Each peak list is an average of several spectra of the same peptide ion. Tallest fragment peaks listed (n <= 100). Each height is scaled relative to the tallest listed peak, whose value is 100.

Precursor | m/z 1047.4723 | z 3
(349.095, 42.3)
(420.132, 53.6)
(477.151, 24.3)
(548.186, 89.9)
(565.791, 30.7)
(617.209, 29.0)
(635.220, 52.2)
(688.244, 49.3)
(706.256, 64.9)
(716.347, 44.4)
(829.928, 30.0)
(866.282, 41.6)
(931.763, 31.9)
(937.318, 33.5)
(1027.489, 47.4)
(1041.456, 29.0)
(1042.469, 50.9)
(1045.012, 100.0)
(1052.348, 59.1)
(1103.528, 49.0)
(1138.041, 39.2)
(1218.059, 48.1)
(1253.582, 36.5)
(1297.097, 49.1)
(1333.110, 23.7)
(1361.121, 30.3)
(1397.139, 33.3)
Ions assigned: 565.791 -> y10²⁺, 716.347 -> y12²⁺ +WD, 1045.012 -> y18²⁺, 1138.041 -> y20²⁺ +AD, 1218.059 -> y21²⁺ +C(cam), 1253.582 -> y22²⁺ +A, 1297.097 -> y23²⁺ +S, 1361.121 -> y25²⁺ +GA, 349.095 -> b3 +C(cam)GM, 420.132 -> b4 +A, 477.151 -> b5 +G, 548.186 -> b6 +A, 635.220 -> b7 +S, 706.256 -> b8 +A, 866.282 -> b9 +C(cam), 937.318 -> b10 +A, 1052.348 -> b11 +D, 617.209 -> b7-H2O, 688.244 -> b8-H2O, 1041.456 -> precursor-H2O³⁺
Proposed peptides:
#1 C(cam)GMAGASAC(cam)ADPGNYLIWDGIHLTEAAYR (good)
Modified residues: carbamidomethylation on C1 and carbamidomethylation on C9
Calculated mass: 3139.3950 Da
Explained intensity: 78%
Bonds covered: 11 of 28
Residues the ladder does not order: C1-M3, P12-I17, W18-D19, G20-R29

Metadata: Species: Zea mays. Spectra were acquired by CID fragmentation.